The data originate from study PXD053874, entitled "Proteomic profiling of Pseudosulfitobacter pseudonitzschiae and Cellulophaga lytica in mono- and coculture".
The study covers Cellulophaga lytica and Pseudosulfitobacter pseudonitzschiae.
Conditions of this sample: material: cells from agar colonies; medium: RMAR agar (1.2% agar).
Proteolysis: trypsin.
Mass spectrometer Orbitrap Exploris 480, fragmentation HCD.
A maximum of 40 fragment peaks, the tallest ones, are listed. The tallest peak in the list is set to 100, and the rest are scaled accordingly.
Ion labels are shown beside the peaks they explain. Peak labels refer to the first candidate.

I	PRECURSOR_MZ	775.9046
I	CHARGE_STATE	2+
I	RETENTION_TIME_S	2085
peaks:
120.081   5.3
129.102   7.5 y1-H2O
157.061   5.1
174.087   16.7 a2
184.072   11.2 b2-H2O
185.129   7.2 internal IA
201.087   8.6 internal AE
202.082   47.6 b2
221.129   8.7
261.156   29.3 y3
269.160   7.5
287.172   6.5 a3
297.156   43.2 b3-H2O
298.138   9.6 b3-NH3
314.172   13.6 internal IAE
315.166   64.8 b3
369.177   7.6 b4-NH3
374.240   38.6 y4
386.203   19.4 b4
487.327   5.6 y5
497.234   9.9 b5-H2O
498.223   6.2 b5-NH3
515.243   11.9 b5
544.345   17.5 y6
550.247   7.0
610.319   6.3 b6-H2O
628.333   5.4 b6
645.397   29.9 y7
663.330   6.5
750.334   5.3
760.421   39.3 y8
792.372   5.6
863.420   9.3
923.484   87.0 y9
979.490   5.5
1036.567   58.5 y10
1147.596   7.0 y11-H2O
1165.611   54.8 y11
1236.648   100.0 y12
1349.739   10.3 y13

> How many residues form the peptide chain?
It contains 15 residues.

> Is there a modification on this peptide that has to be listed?
No.

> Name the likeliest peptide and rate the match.
1. NSIAELYDTGIIGGK (0.90)

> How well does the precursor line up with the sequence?
m/z calculated: 775.9067. Resulting error: -2.7 ppm.

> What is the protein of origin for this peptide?
Mammalian cell entry related domain protein (Celly_2603, F0R9S5, Cellulophaga lytica), residues 92 to 106.

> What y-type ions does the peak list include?
y3, y4, y5, y6, y7, y8, y9, y10, y11, y12 and y13.